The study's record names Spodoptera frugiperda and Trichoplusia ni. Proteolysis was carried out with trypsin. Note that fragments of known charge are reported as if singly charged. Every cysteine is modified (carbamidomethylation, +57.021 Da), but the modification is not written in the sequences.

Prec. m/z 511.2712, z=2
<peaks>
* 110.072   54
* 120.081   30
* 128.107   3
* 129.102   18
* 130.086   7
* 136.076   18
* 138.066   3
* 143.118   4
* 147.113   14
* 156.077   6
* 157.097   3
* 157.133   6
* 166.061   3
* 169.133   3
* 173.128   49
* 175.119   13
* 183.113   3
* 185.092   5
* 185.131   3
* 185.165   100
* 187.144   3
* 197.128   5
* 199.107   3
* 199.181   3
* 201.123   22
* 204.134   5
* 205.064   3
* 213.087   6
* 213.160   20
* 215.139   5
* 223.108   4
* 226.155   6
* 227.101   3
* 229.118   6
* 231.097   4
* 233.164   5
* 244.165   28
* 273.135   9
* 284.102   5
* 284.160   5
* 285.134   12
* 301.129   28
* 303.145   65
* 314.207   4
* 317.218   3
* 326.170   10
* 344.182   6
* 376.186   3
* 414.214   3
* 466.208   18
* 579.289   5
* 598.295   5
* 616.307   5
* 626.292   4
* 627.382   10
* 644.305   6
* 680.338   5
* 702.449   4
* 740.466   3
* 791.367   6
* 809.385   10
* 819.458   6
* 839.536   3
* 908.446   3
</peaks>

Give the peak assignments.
{"303.145": "y2", "466.208": "y3", "579.289": "y4", "680.338": "y5", "809.385": "y6", "908.446": "y7", "213.160": "b2", "285.134": "y2-H2O", "791.367": "y6-H2O", "185.165": "a2", "314.207": "a3", "187.144": "internal-TI-CO", "197.128": "internal-TI-H2O", "201.123": "internal-VE-CO", "213.087": "internal-ET-H2O", "215.139": "internal-TI", "229.118": "internal-VE", "231.097": "internal-ET", "273.135": "internal-YH-CO", "301.129": "internal-YH", "326.170": "internal-ETI-H2O", "344.182": "internal-ETI", "414.214": "internal-IYH", "110.072": "H immonium", "120.081": "F immonium", "136.076": "Y immonium"}

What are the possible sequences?
1. LVETIYHF	99%

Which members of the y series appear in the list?
y2, y3, y4, y5, y6 and y7.

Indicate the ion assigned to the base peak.
m/z: 185.165 | Ion: a2 | Description: the first 2 residues (LV), charge 1+, minus CO